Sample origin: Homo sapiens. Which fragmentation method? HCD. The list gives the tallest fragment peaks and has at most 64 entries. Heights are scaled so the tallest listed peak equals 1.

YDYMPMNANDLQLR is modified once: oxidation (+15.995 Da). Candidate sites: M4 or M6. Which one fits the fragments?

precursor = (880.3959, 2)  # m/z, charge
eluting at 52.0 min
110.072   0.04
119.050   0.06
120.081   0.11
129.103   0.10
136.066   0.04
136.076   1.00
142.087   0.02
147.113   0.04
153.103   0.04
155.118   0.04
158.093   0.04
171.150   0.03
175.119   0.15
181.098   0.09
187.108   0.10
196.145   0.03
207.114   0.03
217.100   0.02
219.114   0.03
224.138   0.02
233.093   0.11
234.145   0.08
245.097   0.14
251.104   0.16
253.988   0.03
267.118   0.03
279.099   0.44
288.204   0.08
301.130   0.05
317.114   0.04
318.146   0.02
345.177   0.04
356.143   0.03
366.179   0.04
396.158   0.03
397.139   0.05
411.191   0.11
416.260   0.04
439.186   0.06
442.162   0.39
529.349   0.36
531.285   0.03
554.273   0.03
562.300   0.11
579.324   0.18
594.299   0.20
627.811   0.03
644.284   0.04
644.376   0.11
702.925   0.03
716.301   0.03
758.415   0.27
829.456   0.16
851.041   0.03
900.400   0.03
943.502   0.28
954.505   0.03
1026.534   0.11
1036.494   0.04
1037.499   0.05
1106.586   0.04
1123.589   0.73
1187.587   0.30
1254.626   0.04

The modification sits at M6, so the peptide is YDYMPM(ox)NANDLQLR. y10²⁺ at 594.299 and y10 at 1187.587 can be explained by M6 but not by M4.

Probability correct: 99%
Marked peaks:
136.08 → immonium Y
1123.59 → y10-CH4SO
279.10 → b2
442.16 → b3
529.35 → y4
1187.59 → y10
943.50 → y8
758.42 → y6
594.30 → y10²⁺
251.10 → a2
829.46 → y7
175.12 → y1
245.10 → internal PM(ox)
562.30 → y10-CH4SO²⁺
1026.53 → y9-CH4SO
644.38 → y5
288.20 → y2
416.26 → y3
158.09 → y1-NH3
1254.63 → y11-CH4SO
217.10 → internal PM(ox)-CO